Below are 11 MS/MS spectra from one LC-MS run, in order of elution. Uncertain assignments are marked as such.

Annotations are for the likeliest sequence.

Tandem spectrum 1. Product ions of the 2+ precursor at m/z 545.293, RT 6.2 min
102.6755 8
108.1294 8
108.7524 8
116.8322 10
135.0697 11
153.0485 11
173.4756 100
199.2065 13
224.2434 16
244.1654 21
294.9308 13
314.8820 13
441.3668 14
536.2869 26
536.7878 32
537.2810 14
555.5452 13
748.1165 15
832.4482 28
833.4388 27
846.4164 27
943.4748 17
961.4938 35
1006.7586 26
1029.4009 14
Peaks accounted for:
244.1654 y2
832.4482 y7
961.4938 y8
846.4164 b7
943.4748 b8
536.2869 precursor-H2O++
536.7878 precursor-NH3++
Interpretation: KETTEEKPK (65%) or anything else (35%)

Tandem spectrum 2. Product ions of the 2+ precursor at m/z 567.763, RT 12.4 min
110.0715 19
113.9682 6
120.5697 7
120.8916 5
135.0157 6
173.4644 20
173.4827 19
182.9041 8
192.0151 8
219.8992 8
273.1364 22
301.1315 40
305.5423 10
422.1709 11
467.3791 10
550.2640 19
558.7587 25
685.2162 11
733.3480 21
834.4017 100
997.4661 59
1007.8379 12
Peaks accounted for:
733.3480 y7
834.4017 y8
997.4661 y9
301.1315 b2
273.1364 a2
558.7587 precursor-H2O++
110.0715 immonium H
Interpretation: HYTGSEVADR (90%)

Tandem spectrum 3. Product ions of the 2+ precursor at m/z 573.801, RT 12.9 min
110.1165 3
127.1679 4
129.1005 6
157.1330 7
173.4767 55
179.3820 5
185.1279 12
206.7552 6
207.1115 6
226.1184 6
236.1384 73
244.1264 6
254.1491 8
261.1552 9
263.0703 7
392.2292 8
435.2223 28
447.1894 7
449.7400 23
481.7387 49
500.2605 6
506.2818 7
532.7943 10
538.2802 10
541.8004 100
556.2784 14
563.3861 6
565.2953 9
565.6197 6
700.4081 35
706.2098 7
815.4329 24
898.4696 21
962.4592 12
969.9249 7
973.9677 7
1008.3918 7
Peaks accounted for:
700.4081 y6
815.4329 y7
481.7387 y8++
538.2802 y9++
185.1279 b2
447.1894 b4
898.4696 y8-CH4SO
449.7400 y8-CH4SO++
506.2818 y9-CH4SO++
157.1330 a2
541.8004 precursor-CH4SO++
Interpretation: ALM[Oxidation]DKPSNVR (90%)

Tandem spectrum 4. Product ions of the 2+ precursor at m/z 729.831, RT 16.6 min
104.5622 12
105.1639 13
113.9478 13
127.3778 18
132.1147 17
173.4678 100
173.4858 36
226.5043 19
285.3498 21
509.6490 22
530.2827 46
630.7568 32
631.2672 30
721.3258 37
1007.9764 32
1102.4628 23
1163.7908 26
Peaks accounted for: no ion series assigned
Interpretation: none found

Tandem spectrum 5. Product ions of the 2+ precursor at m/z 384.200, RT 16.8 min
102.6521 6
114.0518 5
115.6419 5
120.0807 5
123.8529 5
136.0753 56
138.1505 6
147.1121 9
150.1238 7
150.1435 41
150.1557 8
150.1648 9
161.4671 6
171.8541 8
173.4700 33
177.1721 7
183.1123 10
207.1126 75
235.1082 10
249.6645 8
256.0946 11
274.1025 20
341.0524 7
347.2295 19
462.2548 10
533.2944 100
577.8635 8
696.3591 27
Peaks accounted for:
147.1121 y1
347.2295 y3
462.2548 y4
533.2944 y5
696.3591 y6
235.1082 b2
207.1126 a2
256.0946 int. ADS-H2O
274.1025 int. ADS
136.0753 immonium Y
Interpretation: AYADSIK (85%) or anything else (15%)

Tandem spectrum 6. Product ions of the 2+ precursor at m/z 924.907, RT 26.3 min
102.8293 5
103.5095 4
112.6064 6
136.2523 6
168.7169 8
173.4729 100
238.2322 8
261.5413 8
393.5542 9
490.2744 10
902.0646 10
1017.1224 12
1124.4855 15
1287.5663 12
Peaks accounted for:
490.2744 y4
1124.4855 y11
1287.5663 y12
Interpretation: SQFAQYGSDNSSSPVM[Oxidation]K (60%) or anything else (40%)

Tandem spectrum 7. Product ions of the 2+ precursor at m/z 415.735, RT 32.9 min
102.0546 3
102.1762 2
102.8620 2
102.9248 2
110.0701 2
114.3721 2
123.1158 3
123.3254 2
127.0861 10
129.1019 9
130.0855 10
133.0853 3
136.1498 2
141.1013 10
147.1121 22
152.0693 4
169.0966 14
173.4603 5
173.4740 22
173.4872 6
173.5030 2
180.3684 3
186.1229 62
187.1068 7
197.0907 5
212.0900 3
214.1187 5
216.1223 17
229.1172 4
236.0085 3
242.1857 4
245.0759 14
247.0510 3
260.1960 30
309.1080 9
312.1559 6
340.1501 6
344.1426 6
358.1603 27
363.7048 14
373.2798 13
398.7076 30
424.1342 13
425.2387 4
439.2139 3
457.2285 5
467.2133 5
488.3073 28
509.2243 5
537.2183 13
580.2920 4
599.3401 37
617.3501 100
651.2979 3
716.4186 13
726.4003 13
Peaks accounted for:
147.1121 y1
260.1960 y2
373.2798 y3
488.3073 y4
617.3501 y5
716.4186 y6
214.1187 b2
129.1019 y1-H2O
130.0855 y1-NH3
242.1857 y2-H2O
599.3401 y5-H2O
197.0907 b2-NH3
186.1229 a2
229.1172 int. VE
245.0759 int. ED
340.1501 int. EDI-H2O
344.1426 int. VED
358.1603 int. EDI
457.2285 int. VEDI
102.0546 immonium E
Interpretation: NVEDILK (98%)

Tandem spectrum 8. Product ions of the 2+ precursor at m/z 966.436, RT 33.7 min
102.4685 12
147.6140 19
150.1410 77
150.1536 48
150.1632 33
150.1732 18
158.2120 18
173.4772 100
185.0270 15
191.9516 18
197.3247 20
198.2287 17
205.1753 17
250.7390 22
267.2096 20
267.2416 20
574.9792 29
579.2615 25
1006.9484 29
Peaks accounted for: no ion series assigned
Interpretation: no peptide assigned

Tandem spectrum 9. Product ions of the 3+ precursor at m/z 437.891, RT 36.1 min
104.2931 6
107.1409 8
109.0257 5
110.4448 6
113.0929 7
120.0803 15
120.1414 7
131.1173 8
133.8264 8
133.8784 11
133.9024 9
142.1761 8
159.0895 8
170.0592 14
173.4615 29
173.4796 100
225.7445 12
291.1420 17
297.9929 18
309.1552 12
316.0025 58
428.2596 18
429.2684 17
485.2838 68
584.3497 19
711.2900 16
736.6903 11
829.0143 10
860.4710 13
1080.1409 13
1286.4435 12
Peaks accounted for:
428.2596 y4
485.2838 y5
584.3497 y6
860.4710 y8
711.2900 b5-NH3
120.0803 immonium F
159.0895 immonium W
Interpretation: WQHFEVGGVPR (90%)

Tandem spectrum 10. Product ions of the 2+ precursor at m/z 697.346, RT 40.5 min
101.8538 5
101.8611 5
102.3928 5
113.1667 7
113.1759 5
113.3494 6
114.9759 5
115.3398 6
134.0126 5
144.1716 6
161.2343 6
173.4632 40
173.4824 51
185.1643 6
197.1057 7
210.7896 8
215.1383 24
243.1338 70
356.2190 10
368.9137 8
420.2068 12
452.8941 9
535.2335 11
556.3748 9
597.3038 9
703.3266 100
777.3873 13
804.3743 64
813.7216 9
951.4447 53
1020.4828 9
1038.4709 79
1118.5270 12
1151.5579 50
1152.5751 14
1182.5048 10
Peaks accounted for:
420.2068 y4
535.2335 y5
703.3266 y7
804.3743 y8
951.4447 y9
1038.4709 y10
1151.5579 y11
243.1338 b2
356.2190 b3
1118.5270 b11
215.1383 a2
Interpretation: LELSFTPADGSEK (99%)

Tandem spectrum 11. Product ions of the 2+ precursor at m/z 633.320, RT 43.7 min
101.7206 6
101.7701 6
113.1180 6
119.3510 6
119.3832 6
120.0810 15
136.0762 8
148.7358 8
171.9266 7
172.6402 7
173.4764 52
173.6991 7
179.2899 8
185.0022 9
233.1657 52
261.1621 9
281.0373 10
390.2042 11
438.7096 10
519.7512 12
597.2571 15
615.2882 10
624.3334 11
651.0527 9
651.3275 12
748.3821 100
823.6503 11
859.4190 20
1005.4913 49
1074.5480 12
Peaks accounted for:
651.3275 y5
748.3821 y6
1005.4913 y8
261.1621 b2
390.2042 b3
859.4190 y7-NH3
233.1657 a2
120.0810 immonium F
Interpretation: FIEQPGWNFK (80%) or anything else (20%)

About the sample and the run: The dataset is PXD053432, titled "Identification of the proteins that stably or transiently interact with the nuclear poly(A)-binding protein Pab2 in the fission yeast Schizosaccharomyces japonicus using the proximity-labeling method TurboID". The sample was sourced from Schizosaccharomyces japonicus. Sample details: material: vegetative cells; genotype: parental strain (untagged); treatment: no bait (parental control); extract: streptavidin enrichment of biotinylated proteins. The sample was digested using trypsin. For these measurements the instrument was Orbitrap Fusion and fragmentation was done by HCD.